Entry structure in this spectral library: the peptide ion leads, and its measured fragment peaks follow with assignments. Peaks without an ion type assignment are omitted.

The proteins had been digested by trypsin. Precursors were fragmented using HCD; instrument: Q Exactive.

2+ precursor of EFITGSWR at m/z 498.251
Peak: 120.081 / 616 imm(F)
Peak: 131.081 / 26 int(TG-CO)
Peak: 157.109 / 23 y1-H2O
Peak: 158.092 / 61 y1-NH3
Peak: 159.078 / 33 int(TG)
Peak: 159.092 / 137 imm(W)
Peak: 175.119 / 227 y1
Peak: 187.144 / 82 int(IT-CO)
Peak: 197.128 / 22 int(IT-H2O)
Peak: 215.139 / 90 int(IT)
Peak: 249.123 / 593 a2
Peak: 259.108 / 72 b2-H2O
Peak: 274.119 / 23 int(SW)
Peak: 277.118 / 169 b2
Peak: 344.171 / 73 y2-NH3
Peak: 361.200 / 48 y2
Peak: 372.192 / 42 b3-H2O
Peak: 448.230 / 67 y3
Peak: 473.240 / 54 b4-H2O
Peak: 488.226 / 25 y4-NH3
Peak: 505.252 / 472 y4
Peak: 588.288 / 36 y5-H2O
Peak: 589.279 / 41 y5-NH3
Peak: 606.299 / 999 y5
Peak: 719.383 / 342 y6
Conf.: 99%

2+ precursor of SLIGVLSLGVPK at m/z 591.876
Peak: 129.102 / 179 y1-H2O
Peak: 130.086 / 88 y1-NH3
Peak: 143.118 / 36 int(IG-CO)
Peak: 147.113 / 120 y1
Peak: 171.113 / 91 int(IG)
Peak: 173.129 / 999 a2
Peak: 197.129 / 53 int(VP)
Peak: 199.181 / 50 int(LI-CO)
Peak: 201.123 / 449 b2
Peak: 226.155 / 126 y2-H2O
Peak: 227.174 / 77 int(LI)
Peak: 240.135 / 42 int(SLG-H2O)
Peak: 244.165 / 633 y2
Peak: 258.146 / 111 int(SLG)
Peak: 270.182 / 99 int(IGV)
Peak: 296.197 / 56 b3-H2O
Peak: 314.207 / 62 b3
Peak: 343.233 / 77 y3
Peak: 353.220 / 62 b4-H2O
Peak: 357.213 / 115 int(GVLS)
Peak: 371.228 / 105 b4
Peak: 400.255 / 101 y4
Peak: 426.268 / 48 y9-H2O++
Peak: 452.288 / 66 b5-H2O
Peak: 470.296 / 57 b5
Peak: 513.342 / 49 y5
Peak: 600.370 / 127 y6
Peak: 713.459 / 169 y7
Peak: 812.530 / 73 y8
Peak: 869.548 / 330 y9
Peak: 982.630 / 120 y10
Conf.: 99%

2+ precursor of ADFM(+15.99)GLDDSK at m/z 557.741
Peak: 120.081 / 999 imm(F)
Peak: 129.103 / 485 y1-H2O
Peak: 130.087 / 183 y1-NH3
Peak: 143.118 / 69 int(GL-CO)
Peak: 147.113 / 240 y1
Peak: 159.077 / 127 a2
Peak: 171.113 / 66 int(GL)
Peak: 187.072 / 153 b2
Peak: 216.135 / 59 y2-H2O
Peak: 234.145 / 460 y2
Peak: 295.111 / 83 int(FM(+15.99))
Peak: 334.141 / 97 b3
Peak: 349.171 / 124 y3
Peak: 464.199 / 90 y4
Peak: 577.284 / 48 y5
Peak: 634.305 / 466 y6
Peak: 717.345 / 115 y7-CH4SO
Peak: 781.340 / 71 y7
Peak: 864.411 / 67 y8-CH4SO
Conf.: 99%

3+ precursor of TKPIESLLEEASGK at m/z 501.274
Peak: 129.102 / 999 y1-H2O
Peak: 130.086 / 361 y1-NH3
Peak: 147.113 / 376 y1
Peak: 186.124 / 88 y2-H2O
Peak: 204.135 / 221 y2
Peak: 230.150 / 120 b2
Peak: 291.166 / 353 y3
Peak: 340.188 / 237 int(PIE)
Peak: 362.204 / 362 y4
Peak: 427.220 / 134 int(PIES)
Peak: 473.236 / 127 y5-H2O
Peak: 491.245 / 290 y5
Peak: 602.273 / 148 y6-H2O
Peak: 620.287 / 426 y6
Peak: 656.363 / 82 b6
Peak: 733.371 / 304 y7
Peak: 769.446 / 95 b7
Conf.: 99%

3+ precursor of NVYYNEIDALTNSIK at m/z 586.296
Peak: 129.102 / 142 y1-H2O
Peak: 130.086 / 160 y1-NH3
Peak: 136.076 / 999 imm(Y)
Peak: 147.113 / 366 y1
Peak: 186.124 / 771 a2
Peak: 187.145 / 108 int(LT-CO)
Peak: 214.119 / 265 b2
Peak: 215.139 / 108 int(LT)
Peak: 216.097 / 164 int(TN)
Peak: 229.119 / 164 int(ID)
Peak: 244.094 / 227 int(NE)
Peak: 347.230 / 148 y3
Peak: 377.183 / 216 b3
Peak: 441.178 / 165 int(YYN)
Peak: 562.322 / 387 y5
Peak: 570.222 / 163 int(YYNE)
Peak: 746.446 / 243 y7
Peak: 766.307 / 151 b6-NH3
Peak: 861.474 / 794 y8
Conf.: 99%